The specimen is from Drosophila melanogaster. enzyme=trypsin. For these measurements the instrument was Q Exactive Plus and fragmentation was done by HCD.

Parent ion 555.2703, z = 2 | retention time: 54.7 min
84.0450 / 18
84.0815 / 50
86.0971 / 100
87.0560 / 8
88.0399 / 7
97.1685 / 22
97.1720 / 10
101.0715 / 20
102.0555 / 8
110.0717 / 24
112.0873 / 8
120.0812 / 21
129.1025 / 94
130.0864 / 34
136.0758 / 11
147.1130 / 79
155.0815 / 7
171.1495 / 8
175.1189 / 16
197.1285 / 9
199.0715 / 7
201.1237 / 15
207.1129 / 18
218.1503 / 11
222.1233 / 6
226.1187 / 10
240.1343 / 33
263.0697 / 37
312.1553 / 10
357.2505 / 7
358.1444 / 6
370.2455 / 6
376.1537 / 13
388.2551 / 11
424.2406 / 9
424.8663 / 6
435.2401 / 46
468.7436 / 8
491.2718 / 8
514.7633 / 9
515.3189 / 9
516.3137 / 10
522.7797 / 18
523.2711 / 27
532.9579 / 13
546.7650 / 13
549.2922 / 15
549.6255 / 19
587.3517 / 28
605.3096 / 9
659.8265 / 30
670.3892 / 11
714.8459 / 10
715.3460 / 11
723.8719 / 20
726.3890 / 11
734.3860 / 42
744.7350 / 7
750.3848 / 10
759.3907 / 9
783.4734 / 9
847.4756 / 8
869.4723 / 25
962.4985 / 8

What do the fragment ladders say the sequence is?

Precursor m/z 555.2703 at 2+ works out to 1108.526 Da neutral mass.

Take water plus a proton (19.018) as the start and read the y series from the C-terminus:
y1 147.1130: +128.0952 = K
y3 388.2551: +241.1421 = a gap that could be L/I + Q
y4 516.3137: +128.0586 = Q
y5 587.3517: +71.0380 = A
y6 734.3860: +147.0343 = M(+15.99)
y7 847.4756: +113.0896 = L/I
y8 962.4985: +115.0229 = D
Subtracting the last y ion from MH+: 147.03 = M(+15.99)

In the b series, reading runs from the N-terminus and begins at a proton (1.007):
b2 263.0697: +262.0624 = a gap that could be D + M(+15.99), or M + M
b3 376.1537: +113.0840 = L/I

What the steps support is M(+15.99)DLM(+15.99)AQ<241.1421>K; they leave the rest open. Read L as L or I.

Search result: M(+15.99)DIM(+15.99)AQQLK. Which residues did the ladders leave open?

QL weighs 241.143, for the gap of 241.1421.
Total: 1108.526 Da calculated, 1108.526 Da from the precursor.

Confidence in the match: 99%
Fragment annotation:
84.0450 → Imm-Q-NH3
84.0815 → Imm-K-NH3
86.0971 → Imm-L/I
88.0399 → Imm-D
101.0715 → Imm-Q
129.1025 → y1-H2O
130.0864 → y1-NH3
147.1130 → y1
199.0715 → b2-CH4SO
263.0697 → b2
312.1553 → b3-CH4SO
358.1444 → b3-H2O
370.2455 → y3-H2O
376.1537 → b3
388.2551 → y3
424.2406 → y7++
516.3137 → y4
523.2711 → parent-CH4SO++
587.3517 → y5
670.3892 → y6-CH4SO
734.3860 → y6
783.4734 → y7-CH4SO
847.4756 → y7
962.4985 → y8